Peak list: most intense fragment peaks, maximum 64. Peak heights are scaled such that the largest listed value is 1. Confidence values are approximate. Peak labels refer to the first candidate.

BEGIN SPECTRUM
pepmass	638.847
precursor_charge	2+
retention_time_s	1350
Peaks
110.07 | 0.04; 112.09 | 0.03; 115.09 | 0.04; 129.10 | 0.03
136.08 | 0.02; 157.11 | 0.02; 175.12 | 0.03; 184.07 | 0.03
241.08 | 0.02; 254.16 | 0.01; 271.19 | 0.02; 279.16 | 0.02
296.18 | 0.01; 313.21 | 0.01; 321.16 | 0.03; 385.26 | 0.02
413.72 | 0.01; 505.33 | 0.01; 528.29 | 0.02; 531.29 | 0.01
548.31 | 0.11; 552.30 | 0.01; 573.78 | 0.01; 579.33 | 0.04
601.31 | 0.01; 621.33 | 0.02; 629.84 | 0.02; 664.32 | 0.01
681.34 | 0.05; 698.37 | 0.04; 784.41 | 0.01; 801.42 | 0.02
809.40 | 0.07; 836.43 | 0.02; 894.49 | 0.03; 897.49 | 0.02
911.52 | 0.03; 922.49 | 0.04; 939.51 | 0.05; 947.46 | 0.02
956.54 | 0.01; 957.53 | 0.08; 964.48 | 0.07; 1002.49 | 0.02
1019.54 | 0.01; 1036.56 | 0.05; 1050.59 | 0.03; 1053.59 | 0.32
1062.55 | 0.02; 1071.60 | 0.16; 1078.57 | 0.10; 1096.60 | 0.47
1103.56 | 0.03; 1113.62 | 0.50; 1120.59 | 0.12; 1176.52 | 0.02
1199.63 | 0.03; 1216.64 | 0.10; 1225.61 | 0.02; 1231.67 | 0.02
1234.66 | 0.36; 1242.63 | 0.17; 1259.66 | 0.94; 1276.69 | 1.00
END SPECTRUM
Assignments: 579.33 [y4+], 836.43 [y6+ +QE], 964.48 [y7+ +Q], 1120.59 [y8+ +R], 313.21 [b2+ +RR], 698.37 [b5+ +QQE], 413.72 [b6++ +Q], 939.51 [b7+ +L], 548.31 [b8++ +R], 321.16 [y2-NH3+], 947.46 [y7-NH3+], 1103.56 [y8-NH3+], 296.18 [b2-NH3+], 552.30 [b4-NH3+], 681.34 [b5-NH3+], 809.40 [b6-NH3+], 922.49 [b7-NH3+], 911.52 [a7+], 629.84 [p-H2O++], 1276.69 [p+], 112.09 [imm R-NH3], 136.08 [imm Y]
Matches: {"RRQQEQLRY": "99%"}
Molecular formula: C53H89N21O16; Share of listed intensity explained: 32%; Cleavages seen: 7 of 8; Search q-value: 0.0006; Protein match: Scaffold attachment factor B2 (SAFB2, Q14151); Order not fixed by the main ion series: Q4-E5

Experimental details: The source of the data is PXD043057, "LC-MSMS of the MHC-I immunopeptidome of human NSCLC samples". Derived from Homo sapiens. The peptides were measured without protease digestion. MS/MS acquired on orbitrap.